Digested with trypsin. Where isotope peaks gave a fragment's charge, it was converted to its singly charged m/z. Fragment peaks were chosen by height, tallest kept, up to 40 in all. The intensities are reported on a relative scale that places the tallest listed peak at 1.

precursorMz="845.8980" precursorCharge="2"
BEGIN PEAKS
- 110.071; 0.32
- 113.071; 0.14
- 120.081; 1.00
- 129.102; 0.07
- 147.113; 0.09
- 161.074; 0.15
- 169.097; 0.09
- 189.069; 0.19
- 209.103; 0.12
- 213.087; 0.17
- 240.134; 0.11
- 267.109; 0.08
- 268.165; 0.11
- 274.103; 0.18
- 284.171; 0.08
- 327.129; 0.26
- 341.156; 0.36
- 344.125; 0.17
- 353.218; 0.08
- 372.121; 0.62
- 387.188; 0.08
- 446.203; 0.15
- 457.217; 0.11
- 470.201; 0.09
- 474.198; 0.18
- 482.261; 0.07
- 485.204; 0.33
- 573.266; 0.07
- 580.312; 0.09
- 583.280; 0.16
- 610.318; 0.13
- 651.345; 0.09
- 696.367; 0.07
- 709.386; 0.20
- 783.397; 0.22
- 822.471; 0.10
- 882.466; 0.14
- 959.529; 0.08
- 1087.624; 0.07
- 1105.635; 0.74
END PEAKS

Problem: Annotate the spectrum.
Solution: 341.156 [y3 +HAN]; 470.201 [y4 +E]; 583.280 [y5 +L]; 696.367 [y6 +I]; 783.397 [y7 +S]; 882.466 [y8 +V]; 189.069 [b2 +GM]; 161.074 [a2]; 327.129 [int(PDN)]; 474.198 [int(FPDN)]; 573.266 [int(PDNFV)]; 110.071 [imm H]; 120.081 [imm F]

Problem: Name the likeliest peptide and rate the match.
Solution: GMFPDNFVSILEHAN - 99%

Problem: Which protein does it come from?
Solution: SH3 domain-containing kinase-binding protein 1 isoform X1 (LOC118268488, A0A9R0D3I5, Spodoptera frugiperda), residues 63 to 77 (shared; other genes: 1).

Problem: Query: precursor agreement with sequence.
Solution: Theoretical m/z = 845.8983, thus error = -0.4 ppm.